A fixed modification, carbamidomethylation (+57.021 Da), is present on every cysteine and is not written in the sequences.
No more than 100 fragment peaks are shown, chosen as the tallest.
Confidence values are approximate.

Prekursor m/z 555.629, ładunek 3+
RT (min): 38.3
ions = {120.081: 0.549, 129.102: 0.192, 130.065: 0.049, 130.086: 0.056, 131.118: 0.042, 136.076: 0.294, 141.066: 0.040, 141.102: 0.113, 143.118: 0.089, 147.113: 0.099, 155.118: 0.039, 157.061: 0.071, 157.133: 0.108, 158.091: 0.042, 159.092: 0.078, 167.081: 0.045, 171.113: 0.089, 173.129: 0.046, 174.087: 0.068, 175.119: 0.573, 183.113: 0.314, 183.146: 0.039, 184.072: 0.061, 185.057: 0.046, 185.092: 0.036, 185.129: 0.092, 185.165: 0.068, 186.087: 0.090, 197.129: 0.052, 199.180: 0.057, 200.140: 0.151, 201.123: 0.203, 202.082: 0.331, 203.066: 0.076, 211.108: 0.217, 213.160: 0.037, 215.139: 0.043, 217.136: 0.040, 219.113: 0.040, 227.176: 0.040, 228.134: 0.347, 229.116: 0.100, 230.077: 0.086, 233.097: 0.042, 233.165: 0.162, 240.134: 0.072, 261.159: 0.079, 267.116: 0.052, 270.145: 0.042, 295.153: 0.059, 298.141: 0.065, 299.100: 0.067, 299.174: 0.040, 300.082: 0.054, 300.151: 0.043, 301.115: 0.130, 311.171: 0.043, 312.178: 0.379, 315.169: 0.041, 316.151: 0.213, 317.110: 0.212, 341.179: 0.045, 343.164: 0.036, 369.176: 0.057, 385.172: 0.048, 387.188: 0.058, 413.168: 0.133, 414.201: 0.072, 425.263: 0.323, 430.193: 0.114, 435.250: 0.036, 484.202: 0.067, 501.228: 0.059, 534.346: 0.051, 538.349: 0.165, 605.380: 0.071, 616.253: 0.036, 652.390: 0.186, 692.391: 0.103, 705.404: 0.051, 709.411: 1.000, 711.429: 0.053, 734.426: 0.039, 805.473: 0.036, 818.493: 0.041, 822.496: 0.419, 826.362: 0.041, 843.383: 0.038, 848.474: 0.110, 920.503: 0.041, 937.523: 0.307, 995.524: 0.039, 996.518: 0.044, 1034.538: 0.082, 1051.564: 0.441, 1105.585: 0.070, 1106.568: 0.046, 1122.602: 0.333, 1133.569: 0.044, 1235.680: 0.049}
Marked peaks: 175.119 -> y1; 312.178 -> y2; 425.263 -> y3; 538.349 -> y4; 652.390 -> y5; 709.411 -> y6; 822.496 -> y7; 937.523 -> y8; 1051.564 -> y9; 1122.602 -> y10; 1235.680 -> y11; 228.134 -> b2; 315.169 -> b3; 430.193 -> b4; 843.383 -> b8; 158.091 -> y1-NH3; 295.153 -> y2-NH3; 692.391 -> y6-NH3; 805.473 -> y7-NH3; 920.503 -> y8-NH3; 1034.538 -> y9-NH3; 1105.585 -> y10-NH3; 211.108 -> b2-NH3; 298.141 -> b3-NH3; 413.168 -> b4-NH3; 826.362 -> b8-NH3; 200.140 -> a2; 143.118 -> int. LG-CO; 157.133 -> int. LA-CO; 171.113 -> int. LG; 174.087 -> int. NS-CO; 184.072 -> int. NS-H2O; 185.057 -> int. SD-H2O; 185.129 -> int. LA; 186.087 -> int. AN; 199.180 -> int. LL-CO; 202.082 -> int. NS; 203.066 -> int. SD; 227.176 -> int. LL; 230.077 -> int. ND; 299.100 -> int. NSD-H2O; 299.174 -> int. LAN; 301.115 -> int. AND; 316.151 -> int. SDL; 317.110 -> int. NSD; 343.164 -> int. NDL; 387.188 -> int. SDLA; 414.201 -> int. DLAN
Possible peptides:
1. INSDLANDLGNLLHR: 99%
Theoretical neutral mass: 1663.8642 Da; Share of listed intensity explained: 65%; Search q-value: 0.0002; Order not shown by the fragments: I1-N2

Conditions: Protease for the digest: trypsin. Fragment spectra were generated by HCD and measured on Q Exactive HF.